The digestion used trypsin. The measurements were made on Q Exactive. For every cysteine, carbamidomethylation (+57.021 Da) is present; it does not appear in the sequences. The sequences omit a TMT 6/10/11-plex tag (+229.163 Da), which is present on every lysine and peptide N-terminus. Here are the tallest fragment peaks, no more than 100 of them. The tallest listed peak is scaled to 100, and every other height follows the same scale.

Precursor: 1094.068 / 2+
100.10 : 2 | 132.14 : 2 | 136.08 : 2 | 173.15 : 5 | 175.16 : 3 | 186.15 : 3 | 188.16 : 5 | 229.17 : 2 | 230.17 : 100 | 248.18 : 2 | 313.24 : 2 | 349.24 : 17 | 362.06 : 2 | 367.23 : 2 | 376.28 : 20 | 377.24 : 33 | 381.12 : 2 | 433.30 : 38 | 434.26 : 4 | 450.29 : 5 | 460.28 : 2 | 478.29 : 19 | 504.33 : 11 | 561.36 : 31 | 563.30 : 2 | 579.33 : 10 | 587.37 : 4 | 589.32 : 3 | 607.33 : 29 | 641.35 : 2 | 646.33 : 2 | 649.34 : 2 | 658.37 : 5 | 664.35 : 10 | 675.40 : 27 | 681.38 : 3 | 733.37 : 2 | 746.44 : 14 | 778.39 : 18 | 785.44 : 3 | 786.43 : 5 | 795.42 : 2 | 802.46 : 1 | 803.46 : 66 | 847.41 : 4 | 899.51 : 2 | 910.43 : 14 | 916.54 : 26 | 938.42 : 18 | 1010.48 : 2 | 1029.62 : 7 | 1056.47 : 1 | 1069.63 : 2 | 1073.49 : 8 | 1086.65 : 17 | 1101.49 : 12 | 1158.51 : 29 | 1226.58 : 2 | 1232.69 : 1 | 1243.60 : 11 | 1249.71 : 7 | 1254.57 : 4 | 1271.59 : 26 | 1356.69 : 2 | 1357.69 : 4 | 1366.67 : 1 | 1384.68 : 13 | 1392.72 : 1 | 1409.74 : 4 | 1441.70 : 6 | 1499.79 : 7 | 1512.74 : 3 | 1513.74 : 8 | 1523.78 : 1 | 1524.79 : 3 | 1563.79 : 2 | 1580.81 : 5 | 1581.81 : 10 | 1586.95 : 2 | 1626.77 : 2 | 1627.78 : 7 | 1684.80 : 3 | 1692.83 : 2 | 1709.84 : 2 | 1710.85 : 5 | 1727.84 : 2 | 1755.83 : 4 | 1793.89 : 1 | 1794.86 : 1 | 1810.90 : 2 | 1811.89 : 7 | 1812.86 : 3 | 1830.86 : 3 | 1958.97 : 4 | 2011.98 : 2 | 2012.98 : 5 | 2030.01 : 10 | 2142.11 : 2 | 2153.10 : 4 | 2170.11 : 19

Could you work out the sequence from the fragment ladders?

The neutral mass calculated from the precursor m/z 1094.068 and charge 2+ is 2186.121 Da.

The y series is read from the C-terminus and starts from water plus a proton (19.018):
y1 376.28: +357.26 = K(+229.16)
y2 433.30: +57.02 = G
y3 504.33: +71.03 = A
y4 561.36: +57.03 = G
y5 675.40: +114.04 = N
y6 746.44: +71.04 = A
y7 803.46: +57.02 = G
y8 916.54: +113.08 = L/I
y9 1029.62: +113.08 = L/I
y10 1086.65: +57.03 = G
y11 1249.71: +163.06 = Y
y12 1409.74: +160.03 = C(+57.02)
y13 1523.78: +114.04 = N
y14 1580.81: +57.03 = G
y15 1709.84: +129.03 = E
y16 1810.90: +101.06 = T
MH+ - last y ion: 376.23 = F with the terminal +229.16

b-ion ladder, read starting at the N-terminus, from a single proton (1.007):
b1 377.24: +376.23 = F with the terminal +229.16
b2 478.29: +101.05 = T
b3 607.33: +129.04 = E
b4 664.35: +57.02 = G
b5 778.39: +114.04 = N
b6 938.42: +160.03 = C(+57.02)
b7 1101.49: +163.07 = Y
b8 1158.51: +57.02 = G
b9 1271.59: +113.08 = L/I
b10 1384.68: +113.09 = L/I
b11 1441.70: +57.02 = G
b12 1512.74: +71.04 = A
b13 1626.77: +114.03 = N

The matching sequence is FTEGNCYGLIGANGAGK, which has a calculated mass of 2186.120 Da. Note that the steps do not separate L from I.

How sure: very strong
Peaks accounted for:
136.08 → Imm-Y
230.17 → intact tag
349.24 → a1
376.28 → y1
377.24 → b1
381.12 → internal CYG
433.30 → y2
450.29 → a2
460.28 → b2-H2O
478.29 → b2
504.33 → y3
561.36 → y4
579.33 → a3
589.32 → b3-H2O
607.33 → b3
658.37 → y5-NH3
664.35 → b4
675.40 → y5
746.44 → y6
778.39 → b5
786.43 → y7-NH3
803.46 → y7
899.51 → y8-NH3
910.43 → a6
916.54 → y8
938.42 → b6
1029.62 → y9
1069.63 → y10-NH3
1073.49 → a7
1086.65 → y10
1101.49 → b7
1158.51 → b8
1232.69 → y11-NH3
1243.60 → a9
1249.71 → y11
1254.57 → b9-NH3
1271.59 → b9
1356.69 → a10
1366.67 → b10-H2O
1384.68 → b10
1392.72 → y12-NH3
1409.74 → y12
1441.70 → b11
1512.74 → b12
1523.78 → y13
1580.81 → y14
1626.77 → b13
1692.83 → y15-NH3
1709.84 → y15
1810.90 → y16